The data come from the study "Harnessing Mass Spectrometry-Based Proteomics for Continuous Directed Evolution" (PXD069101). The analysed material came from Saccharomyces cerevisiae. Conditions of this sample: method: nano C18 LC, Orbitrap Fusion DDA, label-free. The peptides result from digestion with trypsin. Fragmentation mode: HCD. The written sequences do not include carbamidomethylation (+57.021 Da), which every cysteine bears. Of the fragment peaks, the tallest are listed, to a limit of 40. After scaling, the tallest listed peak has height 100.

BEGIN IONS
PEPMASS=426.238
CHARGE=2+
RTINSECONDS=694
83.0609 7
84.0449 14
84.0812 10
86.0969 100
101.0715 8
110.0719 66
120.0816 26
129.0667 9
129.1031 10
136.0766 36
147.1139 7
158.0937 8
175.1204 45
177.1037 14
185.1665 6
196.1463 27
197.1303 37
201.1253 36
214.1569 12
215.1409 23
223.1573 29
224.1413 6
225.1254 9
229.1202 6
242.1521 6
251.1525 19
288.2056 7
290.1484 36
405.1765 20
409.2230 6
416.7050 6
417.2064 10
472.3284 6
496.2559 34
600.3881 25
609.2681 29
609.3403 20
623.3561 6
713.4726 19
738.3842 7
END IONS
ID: IDATYIR
How sure: likely, 65%
Close rivals: EIISAYR, long shot, 15%
Another sequence also explains some of the peaks.
Precursor neutral mass: 850.461 Da
Assigned peaks for the leading candidate: 86.10: L/I immonium, 136.08: Y immonium, 158.09: y1-NH3, 175.12: y1, 201.13: a2, 229.12: b2, 288.21: y2, 623.36: y5, 738.38: y6